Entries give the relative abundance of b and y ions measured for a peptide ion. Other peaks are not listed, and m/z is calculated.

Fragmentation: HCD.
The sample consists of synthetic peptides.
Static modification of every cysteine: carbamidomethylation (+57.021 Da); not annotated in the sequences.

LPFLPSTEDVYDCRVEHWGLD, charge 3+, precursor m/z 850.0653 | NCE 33
134.045 13 y1
211.144 65 b2
247.129 14 y2
358.213 100 b3
471.297 20 b4
490.230 13 y4
586.269 9 y9 2+
627.289 8 y5
774.849 10 y12 2+
832.362 4 y13 2+
947.407 10 y15 2+
990.923 7 y16 2+
1039.450 79 y17 2+
1095.992 9 y18 2+
1169.526 6 y19 2+
1171.531 12 y9
1286.558 5 y10
1449.622 10 y11
1548.690 6 y12

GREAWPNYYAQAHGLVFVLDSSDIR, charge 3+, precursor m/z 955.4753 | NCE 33
175.119 28 y1
288.203 100 y2
487.728 12 b8 2+
577.294 48 y5
600.289 24 b5
692.321 16 y6
772.855 15 b13 2+
801.366 47 b14 2+
805.405 19 y7
811.385 15 b7
857.908 25 b15 2+
904.473 20 y8
907.442 20 b16 2+
974.448 24 b8
980.976 16 b17 2+
1030.510 11 b18 2+
1051.542 54 y9
1137.511 13 b9
1150.610 45 y10
1208.548 17 b10
1263.694 21 y11
1320.716 40 y12
1407.644 29 b12
1457.775 18 y13
1528.812 12 y14

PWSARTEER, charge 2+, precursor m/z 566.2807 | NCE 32
175.119 75 y1
284.139 25 b2
304.162 100 y2
828.400 62 b7
957.442 38 b8

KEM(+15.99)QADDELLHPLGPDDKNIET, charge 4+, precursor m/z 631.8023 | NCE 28
120.066 100 y1
267.123 5 b4 2+
302.642 7 b5 2+
360.155 7 b6 2+
405.180 7 b3
466.222 7 y8 2+
533.239 20 b4
551.275 7 y10 2+
599.801 11 y11 2+
604.276 15 b5
663.803 23 b11 2+
721.672 16 b19 3+
724.873 7 y13 2+
759.367 38 b20 3+
768.872 20 b13 2+
797.383 43 b14 2+
802.381 34 b21 3+
834.330 18 b7
903.422 22 b16 2+
960.936 18 b17 2+
963.372 12 b8
1024.983 9 b18 2+
1189.541 8 b10
1198.595 8 y11

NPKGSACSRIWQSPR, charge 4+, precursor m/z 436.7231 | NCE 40
136.589 4 y2 2+
175.119 100 y1
180.106 1 y3 2+
212.103 6 b2
272.172 65 y2
278.148 34 b6 2+
340.198 8 b3
359.204 71 y3
397.219 4 b4
471.767 4 y7 2+
479.730 10 b9 2+
484.251 8 b5
487.262 28 y4
515.283 56 y8 2+
555.289 6 b6
595.298 30 y9 2+
630.817 7 y10 2+
673.342 20 y5
674.333 11 y11 2+
702.844 34 y12 2+
766.891 10 y13 2+
786.426 9 y6

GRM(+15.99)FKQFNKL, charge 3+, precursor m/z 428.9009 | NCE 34
132.102 81 y1
181.086 11 b3 2+
214.130 52 b2
260.197 63 y2
261.158 17 y4 2+
318.668 11 b5 2+
361.165 78 b3
374.240 30 y3
382.697 35 b6 2+
456.231 24 b7 2+
508.234 100 b4
513.253 19 b8 2+
521.308 31 y4
536.286 7 y8 2+
577.300 15 b9 2+
614.337 26 y9 2+
636.329 65 b5
649.367 13 y5
764.387 20 b6
911.456 11 b7
1025.499 6 b8

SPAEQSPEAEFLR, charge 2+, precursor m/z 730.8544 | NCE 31
175.119 30 y1
185.092 37 b2
256.129 35 b3
288.203 5 y2
385.172 33 b4
431.227 5 y7 2+
435.271 8 y3
513.230 20 b5
538.772 4 y9 2+
564.314 6 y4
600.262 9 b6
603.293 4 y10 2+
635.351 13 y5
764.394 6 y6
861.446 100 y7
948.479 77 y8
1076.537 49 y9
1205.580 29 y10
1276.617 24 y11

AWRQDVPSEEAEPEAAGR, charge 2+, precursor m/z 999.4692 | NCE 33
175.119 12 y1
232.140 4 y2
258.124 9 b2
303.178 5 y3
374.215 27 y4
414.225 16 b3
542.283 6 b4
599.778 3 b10 2+
600.310 70 y6
635.297 4 b11 2+
657.310 100 b5
729.353 4 y7
756.379 29 b6
792.860 3 y15 2+
800.390 17 y8
870.911 8 y16 2+
929.432 14 y9
940.464 3 b8
1058.475 3 y10
1069.506 12 b9
1145.507 9 y11
1198.549 16 b10
1242.560 95 y12
1269.586 4 b11
1341.628 70 y13
1398.628 57 b12
1456.655 13 y14
1584.714 14 y15
1624.724 12 b14
1823.819 7 b17